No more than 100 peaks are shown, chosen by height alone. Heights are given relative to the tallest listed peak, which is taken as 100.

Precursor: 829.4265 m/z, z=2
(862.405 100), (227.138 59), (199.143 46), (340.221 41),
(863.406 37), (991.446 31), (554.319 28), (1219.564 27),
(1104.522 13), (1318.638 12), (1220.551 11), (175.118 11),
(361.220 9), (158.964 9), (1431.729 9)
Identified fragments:
175.118  y1 +R
361.220  y3 +SV
862.405  y8
991.446  y9 +E
1104.522  y10 +L
1219.564  y11 +D
1318.638  y12 +V
1431.729  y13 +L
227.138  b2 +(+42.01)-AI
340.221  b3 +L
554.319  b5 +VD
199.143  a2
863.406  y8 isotope
Call: (+42.01)-AILVDLEPGTMDSVR (strong)
Elemental formula: C71H120N18O25S
Error: -0.5 ppm
Cleavages seen: 8 of 14
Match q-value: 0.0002

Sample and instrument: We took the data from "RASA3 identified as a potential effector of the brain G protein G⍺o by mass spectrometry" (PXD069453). organism=Mus musculus. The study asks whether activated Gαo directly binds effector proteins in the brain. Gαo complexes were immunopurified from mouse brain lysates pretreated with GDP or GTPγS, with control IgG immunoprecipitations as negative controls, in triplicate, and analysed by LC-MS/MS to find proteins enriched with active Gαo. Conditions of this sample: material: whole brain lysate immunoprecipitate; treatment: control IgG IP; extract: gel plug in-gel tryptic digest. The peptides result from digestion with trypsin. Data acquired on Q Exactive Plus.